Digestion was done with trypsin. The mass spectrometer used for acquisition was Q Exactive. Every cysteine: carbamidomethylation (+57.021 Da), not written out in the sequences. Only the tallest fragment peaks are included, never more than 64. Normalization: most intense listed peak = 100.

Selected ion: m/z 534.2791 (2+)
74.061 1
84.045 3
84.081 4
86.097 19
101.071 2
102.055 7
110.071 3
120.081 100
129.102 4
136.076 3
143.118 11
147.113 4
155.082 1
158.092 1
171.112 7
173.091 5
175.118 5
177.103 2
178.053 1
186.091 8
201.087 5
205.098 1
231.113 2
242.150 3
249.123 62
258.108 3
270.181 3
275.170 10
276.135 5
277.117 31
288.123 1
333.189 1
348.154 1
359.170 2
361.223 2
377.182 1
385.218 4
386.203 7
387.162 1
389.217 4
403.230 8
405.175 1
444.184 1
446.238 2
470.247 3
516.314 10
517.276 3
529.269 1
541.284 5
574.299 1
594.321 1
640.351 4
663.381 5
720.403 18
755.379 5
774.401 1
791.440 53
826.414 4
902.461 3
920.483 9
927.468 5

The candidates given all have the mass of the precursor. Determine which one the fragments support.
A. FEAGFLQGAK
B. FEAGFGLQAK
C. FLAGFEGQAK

A fits best.

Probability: 99%
Labelled peaks: E-H2O immonium = 84.05, K-NH3 immonium = 84.08, L/I immonium = 86.10, Q immonium = 101.07, E immonium = 102.06, F immonium = 120.08, y1-H2O = 129.10, y1 = 147.11, internal EA-CO = 173.09, internal GF-CO = 177.10, internal EA = 201.09, internal GF = 205.10, internal LQ = 242.15, a2 = 249.12, internal EAG = 258.11, y3 = 275.17, internal AGF = 276.14, b2 = 277.12, b3 = 348.15, a4 = 377.18, y4-H2O = 385.22, y4-NH3 = 386.20, b4-H2O = 387.16, internal FLQ = 389.22, y4 = 403.23, b4 = 405.18, internal GFLQ = 446.24, y5 = 516.31, y6 = 663.38, y7 = 720.40, y8 = 791.44, y9 = 920.48